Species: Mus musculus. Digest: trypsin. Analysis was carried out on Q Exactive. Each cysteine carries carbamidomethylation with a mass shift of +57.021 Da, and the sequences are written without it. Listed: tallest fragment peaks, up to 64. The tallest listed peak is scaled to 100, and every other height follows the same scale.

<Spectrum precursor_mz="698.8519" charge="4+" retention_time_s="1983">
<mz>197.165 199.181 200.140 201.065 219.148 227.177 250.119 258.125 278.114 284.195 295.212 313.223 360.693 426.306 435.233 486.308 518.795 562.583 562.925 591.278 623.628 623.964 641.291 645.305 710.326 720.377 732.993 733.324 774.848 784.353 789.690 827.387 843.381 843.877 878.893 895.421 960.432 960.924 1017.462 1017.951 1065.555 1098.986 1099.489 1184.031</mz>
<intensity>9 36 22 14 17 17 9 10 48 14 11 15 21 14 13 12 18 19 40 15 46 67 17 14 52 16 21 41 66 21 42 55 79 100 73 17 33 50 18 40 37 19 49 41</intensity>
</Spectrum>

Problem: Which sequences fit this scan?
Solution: KAIIGLYNYAHEMTHGASDREYPR [0.99]

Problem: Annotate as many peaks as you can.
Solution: 199.181 int II-CO; 200.140 b2; 227.177 int II; 250.119 int YN-CO; 278.114 int YN; 284.195 int IIG; 295.212 b3-H2O; 313.223 b3; 360.693 y5++; 426.306 b4; 435.233 y3; 518.795 b9++; 562.583 y14+++; 710.326 y12++; 720.377 y5; 732.993 y18+++; 733.324 y18+++ iso1; 774.848 y13++; 789.690 y20+++; 827.387 y21+++; 843.381 y14++; 843.877 y14++ iso1; 878.893 y15++; 960.432 y16++; 1017.462 y17++; 1098.986 y18++; 1184.031 y20++

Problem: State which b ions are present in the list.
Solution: b2, b3, b4 and b9.